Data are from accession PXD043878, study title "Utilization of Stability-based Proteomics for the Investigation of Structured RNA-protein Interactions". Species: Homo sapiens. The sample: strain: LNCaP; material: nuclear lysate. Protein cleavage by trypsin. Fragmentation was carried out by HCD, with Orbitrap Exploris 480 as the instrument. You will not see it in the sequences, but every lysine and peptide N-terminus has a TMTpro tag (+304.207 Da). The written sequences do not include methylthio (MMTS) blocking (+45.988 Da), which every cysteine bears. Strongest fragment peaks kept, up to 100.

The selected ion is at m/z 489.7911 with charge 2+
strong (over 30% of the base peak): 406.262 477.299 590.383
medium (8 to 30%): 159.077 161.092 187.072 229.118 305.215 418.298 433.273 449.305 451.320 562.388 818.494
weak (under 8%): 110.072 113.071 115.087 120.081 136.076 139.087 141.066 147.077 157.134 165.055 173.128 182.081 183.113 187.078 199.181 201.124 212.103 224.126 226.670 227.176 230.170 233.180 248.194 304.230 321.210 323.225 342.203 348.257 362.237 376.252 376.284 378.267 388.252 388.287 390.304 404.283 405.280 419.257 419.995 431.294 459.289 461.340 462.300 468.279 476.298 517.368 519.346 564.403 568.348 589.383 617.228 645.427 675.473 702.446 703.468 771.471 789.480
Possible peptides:
1. TALLDAA (prob. 85%)
Monoisotopic mass: 977.5718 Da | Bond coverage: 5 of 6 | Neutral mass: 977.568 Da | Cleavage: one end was not made by the enzyme | Order taken from the database: none
Fragment assignments:
| m/z | ion |
|---|---|
| 477.299 | b2 |
| 590.383 | b3 |
| 406.262 | b1 |
| 159.077 | int(DA-CO) |
| 161.092 | y2 |
| 187.072 | int(DA) |
| 562.388 | a3 |
| 229.118 | int(LD) |
| 818.494 | b5 |
| 305.215 | intact tag |
| 449.305 | a2 |
| 459.289 | b2-H2O |
| 703.468 | b4 |
| 201.124 | int(LD-CO) |
| 378.267 | a1 |
| 227.176 | int(LL) |
| 199.181 | int(LL-CO) |
| 675.473 | a4 |
| 342.203 | int(LLD) |